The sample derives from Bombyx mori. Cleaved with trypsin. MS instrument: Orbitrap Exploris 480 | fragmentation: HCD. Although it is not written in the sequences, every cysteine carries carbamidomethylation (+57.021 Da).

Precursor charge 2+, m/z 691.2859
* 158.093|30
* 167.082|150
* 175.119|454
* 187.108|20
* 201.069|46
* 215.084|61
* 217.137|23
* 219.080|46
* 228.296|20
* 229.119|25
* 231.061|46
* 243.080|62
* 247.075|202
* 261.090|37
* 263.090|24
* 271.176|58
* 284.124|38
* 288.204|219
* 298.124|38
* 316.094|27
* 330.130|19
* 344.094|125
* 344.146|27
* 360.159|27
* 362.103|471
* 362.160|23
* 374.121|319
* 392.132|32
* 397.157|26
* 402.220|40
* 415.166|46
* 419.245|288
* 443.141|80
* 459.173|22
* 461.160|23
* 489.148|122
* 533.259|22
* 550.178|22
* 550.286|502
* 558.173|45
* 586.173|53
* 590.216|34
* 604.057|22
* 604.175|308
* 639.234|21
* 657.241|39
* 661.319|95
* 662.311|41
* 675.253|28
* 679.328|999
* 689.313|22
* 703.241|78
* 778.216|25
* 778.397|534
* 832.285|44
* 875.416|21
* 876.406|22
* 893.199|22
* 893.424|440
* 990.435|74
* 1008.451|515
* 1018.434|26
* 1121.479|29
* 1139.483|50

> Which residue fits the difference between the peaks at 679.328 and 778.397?
The interval measures 99.069 and matches valine (V), residue mass 99.068.

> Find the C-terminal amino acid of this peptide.
Arginine, i.e. R.

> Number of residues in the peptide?
Number of residues: 11.

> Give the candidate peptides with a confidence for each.
#1 [Gln->pyro-Glu]-QMMDDVEMMIR (99%)

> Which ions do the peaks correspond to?
158.09 [y1-NH3] | 175.12 [y1] | 215.08 [a2] | 219.08 [internal MD-CO] | 229.12 [internal VE] | 231.06 [internal DD] | 243.08 [b2] | 247.08 [internal MD] | 261.09 [internal EM] | 263.09 [internal MM] | 271.18 [y2-NH3] | 288.20 [y2] | 330.13 [internal DDV] | 344.15 [internal DVE] | 360.16 [internal VEM] | 362.10 [internal MDD] | 374.12 [b3] | 392.13 [internal EMM] | 402.22 [y3-NH3] | 419.25 [y3] | 459.17 [internal DDVE] | 489.15 [b4] | 533.26 [y4-NH3] | 550.29 [y4] | 604.18 [b5] | 661.32 [y5-H2O] | 675.25 [a6] | 679.33 [y5] | 703.24 [b6] | 778.40 [y6] | 832.29 [b7] | 875.42 [y7-H2O] | 893.42 [y7] | 990.44 [y8-H2O] | 1008.45 [y8] | 1121.48 [y9-H2O] | 1139.48 [y9]

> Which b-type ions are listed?
b2, b3, b4, b5, b6 and b7.

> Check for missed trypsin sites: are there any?
No site was missed.

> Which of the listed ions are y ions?
y1, y2, y3, y4, y5, y6, y7, y8 and y9.